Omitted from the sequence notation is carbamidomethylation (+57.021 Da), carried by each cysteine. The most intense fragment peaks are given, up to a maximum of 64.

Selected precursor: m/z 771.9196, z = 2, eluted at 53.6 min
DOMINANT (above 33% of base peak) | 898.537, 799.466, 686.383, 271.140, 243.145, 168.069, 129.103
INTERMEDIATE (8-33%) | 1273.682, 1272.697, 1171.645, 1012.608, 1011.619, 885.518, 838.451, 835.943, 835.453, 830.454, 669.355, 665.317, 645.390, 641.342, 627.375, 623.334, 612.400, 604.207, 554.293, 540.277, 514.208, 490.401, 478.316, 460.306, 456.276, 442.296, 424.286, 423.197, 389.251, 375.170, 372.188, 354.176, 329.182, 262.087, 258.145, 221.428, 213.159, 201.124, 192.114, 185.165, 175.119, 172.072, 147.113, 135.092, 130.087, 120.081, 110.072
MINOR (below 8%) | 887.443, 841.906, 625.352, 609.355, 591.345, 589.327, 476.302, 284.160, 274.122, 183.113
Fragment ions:
  129.103 y1-H2O
  130.087 y1-NH3
  147.113 y1
  172.072 b2
  183.113 VT-H2O internal
  185.165 IV-CO internal
  201.124 VT internal
  213.159 IV internal
  243.145 a3
  258.145 GVT internal
  262.087 TC internal
  271.140 b3
  274.122 CI internal
  354.176 b4-H2O
  372.188 b4
  375.170 TCI internal
  389.251 y3
  514.208 b5-H2O
  540.277 PAENK internal
  589.327 y5
  669.355 y6-NH3
  686.383 y6
  799.466 y7
  898.537 y8
  1011.619 y9
  1171.645 y10
  1272.697 y11
Interpretation: (carb)-AGVTCIVLPAENKK - almost certain, 99%
PTMs: carbamylation on the N-terminus; Elemental formula: C66H115N19O21S; Theoretical neutral mass: 1541.8236 Da; Mass error: +0.7 ppm; Intensity explained: 57%; Bond coverage: 10 of 13; Protein match: Lon protease homolog, mitochondrial (LONP1, P36776); Taxon: Homo sapiens; Precursor neutral mass: 1541.825 Da

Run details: This sample is of Homo sapiens origin. Conditions of this sample: material: liver tissue; method: LC-MS/MS, Q Exactive HF. Digestion of the proteins employed trypsin. Precursors were fragmented using HCD.